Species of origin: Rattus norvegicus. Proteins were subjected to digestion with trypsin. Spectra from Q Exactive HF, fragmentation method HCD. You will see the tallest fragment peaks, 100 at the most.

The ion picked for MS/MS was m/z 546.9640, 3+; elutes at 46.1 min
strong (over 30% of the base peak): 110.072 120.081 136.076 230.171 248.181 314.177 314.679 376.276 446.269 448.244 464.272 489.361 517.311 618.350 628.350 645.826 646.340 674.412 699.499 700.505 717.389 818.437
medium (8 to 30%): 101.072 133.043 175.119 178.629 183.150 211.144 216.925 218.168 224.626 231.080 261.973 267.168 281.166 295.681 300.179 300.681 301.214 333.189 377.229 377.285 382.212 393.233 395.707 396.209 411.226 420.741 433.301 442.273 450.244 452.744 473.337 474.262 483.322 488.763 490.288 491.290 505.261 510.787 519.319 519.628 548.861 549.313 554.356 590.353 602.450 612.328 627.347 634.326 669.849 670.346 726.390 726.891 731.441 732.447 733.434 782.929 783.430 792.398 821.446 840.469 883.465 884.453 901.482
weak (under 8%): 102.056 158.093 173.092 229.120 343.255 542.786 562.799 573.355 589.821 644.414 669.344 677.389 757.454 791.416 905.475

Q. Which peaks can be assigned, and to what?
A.
y1 +R 175.119
y3 +GT 333.189
y4 +L 446.269
y5 +A 517.311
y7 +AE 717.389
y8 +T 818.437
b2 +(+229.16)-FS 464.272
b4 +PL 674.412
b5 +M(+15.99) 821.446
y1-NH3 158.093
y6-H2O 628.350
y6-H2O++ 314.679
y9-CH4SO 901.482
E immonium 102.056
F immonium 120.081
cleaved tag 230.171

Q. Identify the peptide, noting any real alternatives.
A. {"(+229.16)-FSPLM(+15.99)TAEALGTR": "very strong, 99%"}